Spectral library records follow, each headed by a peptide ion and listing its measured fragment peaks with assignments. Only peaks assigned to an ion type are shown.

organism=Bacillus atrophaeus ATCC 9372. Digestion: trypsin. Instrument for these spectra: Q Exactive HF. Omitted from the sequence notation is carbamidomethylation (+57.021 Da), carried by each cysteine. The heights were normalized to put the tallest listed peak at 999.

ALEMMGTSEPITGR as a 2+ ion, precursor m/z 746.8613
(917.468, 999) [y9+]; (543.324, 571) [y5+]; (314.170, 488) [b3+]; (185.128, 476) [b2+]; (1048.506, 459) [y10+]; (157.133, 364) [a2+]; (759.398, 304) [y7+]; (1179.546, 235) [y11+]; (860.446, 208) [y8+]; (445.213, 139) [b4+]
(899.458, 113) [y9-H2O+]; (1308.593, 106) [y12+]; (672.368, 100) [y6+]; (261.090, 81) [internal EM]; (333.188, 79) [y3+]; (232.140, 67) [y2+]; (1030.489, 63) [y10-H2O+]; (175.119, 49) [y1+]; (233.095, 45) [internal EM-CO]; (369.212, 42) [internal PITG]
(104.053, 42) [immonium M]; (243.133, 39) [internal LE]; (235.093, 39) [internal MM-CO]; (374.175, 39) [internal LEM]; (263.088, 37) [internal MM]; (417.216, 30) [a4+]
Estimated probability: 99%

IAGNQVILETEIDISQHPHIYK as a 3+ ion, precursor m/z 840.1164
(657.370, 999) [y5+]; (1009.514, 741) [y8+]; (1237.633, 686) [y10+]; (968.516, 663) [y16++]; (911.964, 493) [y15++]; (1018.553, 466) [y17++ M+1]; (185.127, 430) [b2+]; (1122.592, 393) [y9+]; (300.129, 348) [internal GNQ]; (790.907, 341) [y13++]
(855.430, 334) [y14++]; (310.176, 326) [y2+]; (1018.043, 316) [y17++]; (566.298, 301) [b6-NH3+]; (1350.733, 298) [y11+]; (467.226, 286) [b5-NH3+]; (1580.811, 273) [y13+]; (1167.605, 267) [y20++]; (794.428, 265) [y6+]; (371.168, 243) [internal AGNQ]
(243.109, 240) [internal AGN]; (583.327, 224) [b6+]; (1709.860, 203) [y14+]; (560.325, 194) [y4+]; (423.259, 190) [y3+]; (356.191, 181) [b4+]
Estimated probability: 99%

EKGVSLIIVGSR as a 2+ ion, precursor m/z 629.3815
(844.525, 999) [y8+]; (1000.623, 728) [y10+]; (240.134, 540) [b2-H2O+]; (199.180, 484) [internal LI-CO]; (531.324, 284) [y5+]; (620.877, 243) [precursor-NH3++]; (175.118, 229) [y1+]; (644.404, 214) [y6+]; (418.244, 206) [y4+]; (757.495, 153) [y7+]
(227.174, 150) [internal LI]; (319.172, 143) [y3+]; (396.219, 141) [b4-H2O+]
Estimated probability: 99%